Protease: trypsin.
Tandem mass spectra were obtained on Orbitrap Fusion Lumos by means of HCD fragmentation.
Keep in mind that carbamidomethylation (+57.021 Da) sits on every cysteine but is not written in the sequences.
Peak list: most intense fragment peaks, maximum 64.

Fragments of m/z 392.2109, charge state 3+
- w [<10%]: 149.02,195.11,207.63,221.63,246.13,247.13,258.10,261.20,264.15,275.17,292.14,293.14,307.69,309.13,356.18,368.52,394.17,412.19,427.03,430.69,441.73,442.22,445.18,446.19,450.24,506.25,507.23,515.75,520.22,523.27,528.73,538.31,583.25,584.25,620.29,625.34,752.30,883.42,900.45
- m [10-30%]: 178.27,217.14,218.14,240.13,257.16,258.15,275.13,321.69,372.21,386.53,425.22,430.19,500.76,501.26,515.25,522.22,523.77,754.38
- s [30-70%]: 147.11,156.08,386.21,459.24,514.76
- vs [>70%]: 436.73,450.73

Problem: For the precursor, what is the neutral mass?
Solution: The m/z less the proton mass (1.00728), all multiplied by 3, is 1173.611 Da.

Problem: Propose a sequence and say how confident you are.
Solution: RRELSEEQK
Assignment confidence: very strong, 99%
Not ruled out: none found

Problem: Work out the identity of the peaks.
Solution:
ion	m/z
y1	147.11
b3^2+	221.63
y2-H2O	257.16
y2-NH3	258.15
y2	275.17
b5^2+	321.69
b6^2+	386.21
precursor-NH3^3+	386.53
b3-NH3	425.22
b7-H2O^2+	441.73
b7-NH3^2+	442.22
b7^2+	450.73
y8-H2O^2+	500.76
b8-NH3^2+	506.25
b8^2+	514.76
b4-NH3	538.31
y5	620.29
b5-NH3	625.34
b6-NH3	754.38
b7-NH3	883.42
b7	900.45

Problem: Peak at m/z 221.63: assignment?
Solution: The peak at m/z 221.63 is the ion b3^2+, which here means the first 3 residues (RRE), charge 2+.

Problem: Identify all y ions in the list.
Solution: y1, y2 and y5.

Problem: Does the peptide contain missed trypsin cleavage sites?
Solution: 2, namely after R1 and R2.

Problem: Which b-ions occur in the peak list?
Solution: b3, b5, b6, b7 and b8.